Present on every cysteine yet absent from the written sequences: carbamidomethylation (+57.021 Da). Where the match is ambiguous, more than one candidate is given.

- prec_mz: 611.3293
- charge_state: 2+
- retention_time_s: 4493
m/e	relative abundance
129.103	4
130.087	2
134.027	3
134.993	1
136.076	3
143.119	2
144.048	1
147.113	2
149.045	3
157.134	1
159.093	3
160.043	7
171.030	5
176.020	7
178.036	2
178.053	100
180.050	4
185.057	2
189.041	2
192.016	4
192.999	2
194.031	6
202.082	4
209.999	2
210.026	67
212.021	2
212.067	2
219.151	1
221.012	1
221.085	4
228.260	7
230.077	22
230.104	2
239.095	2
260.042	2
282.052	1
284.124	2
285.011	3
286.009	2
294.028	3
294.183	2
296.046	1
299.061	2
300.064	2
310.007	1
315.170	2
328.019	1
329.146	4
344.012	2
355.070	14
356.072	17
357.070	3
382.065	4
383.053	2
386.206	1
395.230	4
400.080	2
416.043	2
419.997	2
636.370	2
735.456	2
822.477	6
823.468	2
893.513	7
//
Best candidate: DNVASVQITFK
Probability correct: 90%
Other candidates: none found
Modified residues: none; Molecular formula: C54H88N14O18; Precursor mass error: +3.2 ppm; Matched intensity: 16%; Residues the ladder does not order: D1-N2, S5-V6, Q7-I8
Interpreted peaks:
y1 +K 147.113
y2 +F 294.183
y3 +T 395.230
y5 +QI 636.370
y7 +SV 822.477
y8 +A 893.513
b2 +DN 230.077
b3 +V 329.146
y1-H2O 129.103
y1-NH3 130.087
b2-H2O 212.067
a2 202.082

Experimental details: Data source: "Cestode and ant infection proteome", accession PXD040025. Organism: Temnothorax nylanderi. Enzyme: trypsin. Setup: Q Exactive HF, HCD.